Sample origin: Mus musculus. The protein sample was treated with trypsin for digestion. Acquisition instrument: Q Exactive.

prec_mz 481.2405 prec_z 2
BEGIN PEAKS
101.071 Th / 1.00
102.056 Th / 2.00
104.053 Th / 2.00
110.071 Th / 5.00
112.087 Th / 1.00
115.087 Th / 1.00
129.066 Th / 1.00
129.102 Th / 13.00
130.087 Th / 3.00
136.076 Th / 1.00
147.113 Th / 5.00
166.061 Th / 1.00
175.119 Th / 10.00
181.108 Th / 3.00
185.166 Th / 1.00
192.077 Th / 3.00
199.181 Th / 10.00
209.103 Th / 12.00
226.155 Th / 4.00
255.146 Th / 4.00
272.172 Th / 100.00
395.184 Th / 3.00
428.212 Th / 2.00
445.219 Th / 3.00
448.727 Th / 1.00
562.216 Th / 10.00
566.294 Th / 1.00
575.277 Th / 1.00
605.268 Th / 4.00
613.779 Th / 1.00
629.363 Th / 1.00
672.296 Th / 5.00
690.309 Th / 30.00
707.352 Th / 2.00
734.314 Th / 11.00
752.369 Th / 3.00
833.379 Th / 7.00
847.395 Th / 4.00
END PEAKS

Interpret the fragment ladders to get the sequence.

Since the precursor at m/z 481.2405 has charge 2+, its neutral mass is 960.466 Da.

y ladder, read from the C-terminal end, beginning with water plus a proton (19.018):
y1 175.119: +156.101 = R
y2 272.172: +97.053 = P
y(n) 833.379: +561.207 = residues left unassigned
Final y -> MH+: 128.09 = K

b-ion ladder, read starting at the N-terminus, from a single proton (1.007):
b2 226.155: +225.148 = a gap that fits K + P (order open)
b4 428.212: +202.057 = a gap that fits D + S (order open)
b5 575.277: +147.065 = F
b6 690.309: +115.032 = D
MH+ less water exceeds the last b ion by 253.15, corresponding to a gap that fits P + R (order open)

From b 226.155, y 833.379 and the neutral mass: 97.05 = P

Partial sequence: KP(202.057 Da)FDPR.

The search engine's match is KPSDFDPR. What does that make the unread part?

- SD: calculated 202.059, observed 202.057
Whole peptide: calculated 960.466 Da, measured 960.466.

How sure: 99%
Matched peaks: 112.087: Imm-R-NH3; 175.119: y1; 226.155: b2; 255.146: y2-NH3; 272.172: y2; 428.212: b4; 562.216: int(PSDFD); 575.277: b5; 672.296: b6-H2O; 690.309: b6; 833.379: y7